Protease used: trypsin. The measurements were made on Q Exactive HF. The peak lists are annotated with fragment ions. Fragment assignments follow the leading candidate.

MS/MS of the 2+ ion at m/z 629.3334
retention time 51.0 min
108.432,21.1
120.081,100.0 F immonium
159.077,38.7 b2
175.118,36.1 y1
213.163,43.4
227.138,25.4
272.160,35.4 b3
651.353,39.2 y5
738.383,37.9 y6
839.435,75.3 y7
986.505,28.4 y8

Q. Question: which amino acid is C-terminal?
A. Arginine (R).

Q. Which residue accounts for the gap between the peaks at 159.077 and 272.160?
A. Spacing 113.083 -> leucine or isoleucine (L/I), residue mass 113.084.

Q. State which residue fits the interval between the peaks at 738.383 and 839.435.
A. The gap is 101.052, which matches threonine (T), residue mass 101.048.

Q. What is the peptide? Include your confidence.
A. TGLFTSPHLER - 99%

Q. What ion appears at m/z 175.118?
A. m/z 175.118 is labelled y1, which refers to the last residue (R), charge 1+.

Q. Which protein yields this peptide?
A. tetrahydrofolate synthase (MTE01_24710, A0A4Y3QM84, Microbacterium testaceum), residues 73 to 83 (shared; other genes: 6).

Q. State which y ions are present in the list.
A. y1, y5, y6, y7 and y8.